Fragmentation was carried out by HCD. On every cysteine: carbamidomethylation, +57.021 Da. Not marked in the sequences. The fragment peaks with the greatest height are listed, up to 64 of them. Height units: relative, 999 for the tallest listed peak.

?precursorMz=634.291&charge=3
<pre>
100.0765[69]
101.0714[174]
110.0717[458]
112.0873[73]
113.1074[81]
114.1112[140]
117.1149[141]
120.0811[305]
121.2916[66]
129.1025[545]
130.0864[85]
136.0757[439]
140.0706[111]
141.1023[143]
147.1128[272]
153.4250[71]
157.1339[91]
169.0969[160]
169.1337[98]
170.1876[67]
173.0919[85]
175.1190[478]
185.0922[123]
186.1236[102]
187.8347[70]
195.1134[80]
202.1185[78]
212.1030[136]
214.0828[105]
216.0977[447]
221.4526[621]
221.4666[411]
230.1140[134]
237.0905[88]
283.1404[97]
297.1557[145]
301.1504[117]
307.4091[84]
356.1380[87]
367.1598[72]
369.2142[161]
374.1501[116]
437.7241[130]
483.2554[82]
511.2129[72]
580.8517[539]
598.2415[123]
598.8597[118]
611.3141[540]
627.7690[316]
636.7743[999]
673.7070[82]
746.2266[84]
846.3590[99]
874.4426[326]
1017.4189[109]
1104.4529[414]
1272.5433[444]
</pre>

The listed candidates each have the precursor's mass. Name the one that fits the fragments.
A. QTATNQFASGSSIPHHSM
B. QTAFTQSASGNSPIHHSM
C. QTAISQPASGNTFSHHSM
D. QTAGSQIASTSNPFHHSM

The answer is C, QTAISQPASGNTFSHHSM.

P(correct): 99%
Peaks accounted for:
636.7743  y12 2+
611.3141  b6-H2O
110.0717  H immonium
216.0977  int. SQ
1272.5433  y12
1104.4529  y10
627.7690  y12-H2O 2+
120.0811  F immonium
101.0714  a1
169.0969  int. PA
297.1557  int. QPA
141.1023  int. PA-CO
212.1030  b2-H2O
230.1140  b2
598.2415  y5
301.1504  b3
374.1501  y3
1017.4189  y9
846.3590  y7
283.1404  b3-H2O
237.0905  y2
356.1380  y3-H2O
173.0919  int. TA
483.2554  b5-H2O
202.1185  a2
511.2129  y4